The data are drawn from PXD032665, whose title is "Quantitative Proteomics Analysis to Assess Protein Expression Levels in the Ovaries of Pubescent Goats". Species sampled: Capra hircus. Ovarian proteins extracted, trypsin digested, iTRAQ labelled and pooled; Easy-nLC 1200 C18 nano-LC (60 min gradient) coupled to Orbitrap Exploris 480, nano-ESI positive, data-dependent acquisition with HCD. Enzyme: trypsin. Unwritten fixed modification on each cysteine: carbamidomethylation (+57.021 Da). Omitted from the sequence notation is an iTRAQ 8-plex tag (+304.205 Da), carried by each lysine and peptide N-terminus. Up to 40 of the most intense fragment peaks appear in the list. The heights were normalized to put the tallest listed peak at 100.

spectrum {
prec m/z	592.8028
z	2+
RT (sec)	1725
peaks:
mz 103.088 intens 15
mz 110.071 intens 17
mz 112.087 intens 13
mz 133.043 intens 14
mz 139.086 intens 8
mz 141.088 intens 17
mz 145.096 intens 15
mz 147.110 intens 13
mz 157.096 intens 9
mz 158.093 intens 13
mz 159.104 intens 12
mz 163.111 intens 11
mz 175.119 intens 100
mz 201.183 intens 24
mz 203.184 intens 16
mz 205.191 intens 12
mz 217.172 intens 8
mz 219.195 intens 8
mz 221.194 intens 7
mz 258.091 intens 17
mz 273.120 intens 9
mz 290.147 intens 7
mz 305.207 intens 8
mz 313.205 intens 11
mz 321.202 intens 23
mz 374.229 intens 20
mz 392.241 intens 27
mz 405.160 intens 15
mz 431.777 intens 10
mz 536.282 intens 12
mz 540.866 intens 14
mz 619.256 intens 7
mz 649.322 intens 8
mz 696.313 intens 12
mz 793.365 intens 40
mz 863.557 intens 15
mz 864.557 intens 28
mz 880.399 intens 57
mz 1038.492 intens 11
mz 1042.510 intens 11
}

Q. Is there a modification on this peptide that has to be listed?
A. None.

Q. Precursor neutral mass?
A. Mass (neutral) 1183.591 Da, computed as (m/z − 1.00728) × 2.

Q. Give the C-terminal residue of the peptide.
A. The residue is arginine (R).

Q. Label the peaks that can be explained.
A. {"imm. R-17": 112.087, "imm. C(cam)": 133.043, "y1-17": 158.093, "y1": 175.119, "y2-17": 273.120, "y2": 290.147, "b1": 392.241, "internal PCF": 405.160, "y4": 536.282, "internal PCFVD": 619.256, "b3": 649.322, "y5": 696.313, "y6": 793.365}

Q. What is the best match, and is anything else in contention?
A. SPCFVDR
Assignment confidence: 98%

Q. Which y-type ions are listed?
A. y1, y2, y4, y5 and y6.

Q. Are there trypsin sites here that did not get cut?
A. Zero missed sites.